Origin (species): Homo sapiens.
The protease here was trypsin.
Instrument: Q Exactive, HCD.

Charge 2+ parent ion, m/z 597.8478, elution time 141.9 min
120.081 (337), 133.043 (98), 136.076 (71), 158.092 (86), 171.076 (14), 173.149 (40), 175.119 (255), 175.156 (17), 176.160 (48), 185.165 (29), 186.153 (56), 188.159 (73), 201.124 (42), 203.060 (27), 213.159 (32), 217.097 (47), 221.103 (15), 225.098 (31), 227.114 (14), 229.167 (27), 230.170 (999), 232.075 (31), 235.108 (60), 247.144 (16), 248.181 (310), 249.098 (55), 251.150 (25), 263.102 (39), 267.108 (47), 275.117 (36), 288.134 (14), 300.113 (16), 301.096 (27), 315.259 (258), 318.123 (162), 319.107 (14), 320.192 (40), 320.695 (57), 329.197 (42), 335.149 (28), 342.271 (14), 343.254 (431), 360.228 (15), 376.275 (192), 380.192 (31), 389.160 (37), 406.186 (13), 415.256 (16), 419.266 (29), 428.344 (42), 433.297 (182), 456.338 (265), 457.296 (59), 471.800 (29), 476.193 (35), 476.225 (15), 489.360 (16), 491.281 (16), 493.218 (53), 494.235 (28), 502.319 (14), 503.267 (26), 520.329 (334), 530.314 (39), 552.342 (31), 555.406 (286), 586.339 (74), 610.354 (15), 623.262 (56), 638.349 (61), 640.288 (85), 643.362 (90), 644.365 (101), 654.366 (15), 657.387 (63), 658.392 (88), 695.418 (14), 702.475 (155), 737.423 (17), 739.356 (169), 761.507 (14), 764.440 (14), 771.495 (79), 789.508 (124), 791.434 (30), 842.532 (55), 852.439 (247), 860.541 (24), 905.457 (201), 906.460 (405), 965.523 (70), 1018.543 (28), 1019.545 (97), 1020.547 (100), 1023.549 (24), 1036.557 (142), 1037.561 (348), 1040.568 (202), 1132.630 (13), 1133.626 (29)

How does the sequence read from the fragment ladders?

For the precursor at m/z 597.8478 in charge state 2+, the neutral mass is 1193.681 Da.

y ladder from the C-terminus, baseline water + proton = 19.018:
y1 175.119: +156.101 = R
y2 335.149: +160.030 = C(+57.02)
y3 406.186: +71.037 = A
y4 493.218: +87.032 = S
y5 640.288: +147.070 = F
y6 739.356: +99.068 = V
y7 852.439: +113.083 = L/I
Step from the last y ion to MH+: 342.25 = L/I with the terminal +229.16

b series, N-terminal residue first, counted from a proton (1.007):
b1 343.254: +342.247 = L/I with the terminal +229.16
b2 456.338: +113.084 = L/I
b3 555.406: +99.068 = V
b4 702.475: +147.069 = F
b5 789.508: +87.033 = S
b6 860.541: +71.033 = A
Last b -> MH+ - H2O (whole peptide): 316.14 = a gap that could be C(+57.02) + R

The peptide matched here is (tmt)-IIVFSAC(cam)R; its mass is calculated as 1193.679 Da. These steps cannot tell L from I.

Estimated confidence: secure
Annotated peaks: 230.170 = intact tag, 343.254 = b1, 120.081 = immonium F, 555.406 = b3, 456.338 = b2, 315.259 = a1, 175.119 = y1, 852.439 = y7, 739.356 = y6, 318.123 = y2-NH3, 702.475 = b4, 789.508 = b5, 133.043 = immonium C(cam), 158.092 = y1-NH3, 640.288 = y5, 771.495 = b5-H2O, 623.262 = y5-NH3, 842.532 = b6-H2O, 493.218 = y4, 428.344 = a2, 389.160 = y3-NH3, 476.193 = y4-NH3, 335.149 = y2, 301.096 = int SAC(cam)-H2O, 860.541 = b6, 360.228 = int IVF, 319.107 = int SAC(cam), 761.507 = a5, 406.186 = y3
Likely also present: (tmt)-INEGFDLLHSGK(tmt) (3+, m/z 596.67): 376.275 = y1, 433.297 = y2, 457.296 = b2, 520.329 = y3, 586.339 = b3, 643.362 = b4, 657.387 = y4, 905.457 = b6, 1018.543 = b7